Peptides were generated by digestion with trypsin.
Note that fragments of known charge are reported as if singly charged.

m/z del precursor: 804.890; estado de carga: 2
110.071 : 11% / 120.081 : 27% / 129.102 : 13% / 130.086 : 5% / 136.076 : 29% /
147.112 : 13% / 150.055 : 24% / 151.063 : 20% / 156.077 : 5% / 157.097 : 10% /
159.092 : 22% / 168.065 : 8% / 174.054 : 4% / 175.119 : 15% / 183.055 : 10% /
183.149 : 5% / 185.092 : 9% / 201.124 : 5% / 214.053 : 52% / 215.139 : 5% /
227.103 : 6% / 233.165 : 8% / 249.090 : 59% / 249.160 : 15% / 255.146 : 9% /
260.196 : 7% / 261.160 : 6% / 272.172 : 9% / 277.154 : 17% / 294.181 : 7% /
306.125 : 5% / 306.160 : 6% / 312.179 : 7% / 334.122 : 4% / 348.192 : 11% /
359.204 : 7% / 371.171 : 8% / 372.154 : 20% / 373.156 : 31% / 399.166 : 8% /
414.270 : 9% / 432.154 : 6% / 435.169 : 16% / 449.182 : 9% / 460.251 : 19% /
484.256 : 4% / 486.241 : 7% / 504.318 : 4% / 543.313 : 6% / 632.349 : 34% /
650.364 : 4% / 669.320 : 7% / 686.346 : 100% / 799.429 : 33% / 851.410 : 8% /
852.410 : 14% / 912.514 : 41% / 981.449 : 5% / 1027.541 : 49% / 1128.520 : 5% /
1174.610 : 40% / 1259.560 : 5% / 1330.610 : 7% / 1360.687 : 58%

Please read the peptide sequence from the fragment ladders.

The precursor is at m/z 804.890, its charge is 2+, and its neutral mass is 1607.765 Da.

The y series goes from the C-terminus, and its starting value is water plus a proton (19.018):
y1 175.119: +156.101 = R
y2 272.172: +97.053 = P
y3 359.204: +87.032 = S
y4 460.251: +101.047 = T
y6 686.346: +226.095 = possibly E + P
y7 799.429: +113.083 = L/I
y8 912.514: +113.085 = L/I
y9 1027.541: +115.027 = D
y10 1174.610: +147.069 = F
y11 1360.687: +186.077 = W
Subtracting the last y ion from MH+: 248.09 = possibly M(+15.99) + T

b series, reading in from the N-terminus, initial value a proton (1.007):
b2 249.090: +248.083 = possibly M(+15.99) + T
b3 435.169: +186.079 = W

Combined: {248.083}WFDLL{226.095}TSPR. These steps give only the mass of each gap. L = Leu or Ile.

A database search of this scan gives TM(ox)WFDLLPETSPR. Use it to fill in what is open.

248.083: TM(ox), 248.083 by calculation
226.095: PE, 226.095 by calculation
Total: 1607.765 Da calculated, 1607.765 Da from the precursor.

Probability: 0.99
Ion assignments:
175.119 y1
272.172 y2
359.204 y3
460.251 y4
686.346 y6
799.429 y7
912.514 y8
1027.541 y9
1174.610 y10
1360.687 y11
249.090 b2
435.169 b3
255.146 y2-NH3
669.320 y6-NH3
185.092 b2-CH4SO
371.171 b3-CH4SO
227.103 internal-PE
306.125 internal-M(ox)W-CO
334.122 internal-M(ox)W
449.182 internal-WFD
120.081 Imm-F
159.092 Imm-W